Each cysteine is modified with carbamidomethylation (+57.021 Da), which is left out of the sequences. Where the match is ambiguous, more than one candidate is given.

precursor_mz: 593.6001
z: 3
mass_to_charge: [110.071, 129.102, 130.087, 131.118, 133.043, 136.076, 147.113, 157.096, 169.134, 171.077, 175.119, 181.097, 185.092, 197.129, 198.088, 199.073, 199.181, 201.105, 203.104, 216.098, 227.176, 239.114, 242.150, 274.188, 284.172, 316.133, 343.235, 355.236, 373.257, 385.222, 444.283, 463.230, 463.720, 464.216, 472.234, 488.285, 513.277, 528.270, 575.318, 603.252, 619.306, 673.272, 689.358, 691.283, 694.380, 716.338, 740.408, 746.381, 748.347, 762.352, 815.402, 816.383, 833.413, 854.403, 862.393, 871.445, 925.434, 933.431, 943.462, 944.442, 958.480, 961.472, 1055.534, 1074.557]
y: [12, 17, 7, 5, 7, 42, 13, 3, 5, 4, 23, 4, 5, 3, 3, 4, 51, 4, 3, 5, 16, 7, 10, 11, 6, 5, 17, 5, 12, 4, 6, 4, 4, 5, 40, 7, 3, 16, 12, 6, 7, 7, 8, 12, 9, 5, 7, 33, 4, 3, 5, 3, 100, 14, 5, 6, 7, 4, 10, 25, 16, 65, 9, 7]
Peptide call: NRM[Oxidation]DGTYACSYTPVK
Confidence in the match: 0.99
Calculated monoisotopic mass: 1777.7764 Da; Bond coverage: 7 of 14; Measured neutral mass: 1777.778 Da; Stretches of unproven order: N1-T6, S10-Y11, P13-V14
Peak labels: y1 147.11, y3 343.24, y4 444.28, y6 694.38, y7 854.40, y8 925.43, y8^2+ 463.23, b6 691.28, y1-H2O 129.10, y1-NH3 130.09, b6-H2O 673.27, Imm-C(cam) 133.04, Imm-Y 136.08

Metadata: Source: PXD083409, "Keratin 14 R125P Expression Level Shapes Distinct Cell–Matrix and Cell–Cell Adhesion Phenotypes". Organism: Homo sapiens. Sample conditions: material: integrin adhesion complexes from keratinocytes; time: 72 h culture; extract: DTBP-crosslinked integrin adhesion complex isolation, in-gel trypsin digestion. Proteins were cut into peptides with trypsin. Data were collected on Q Exactive HF.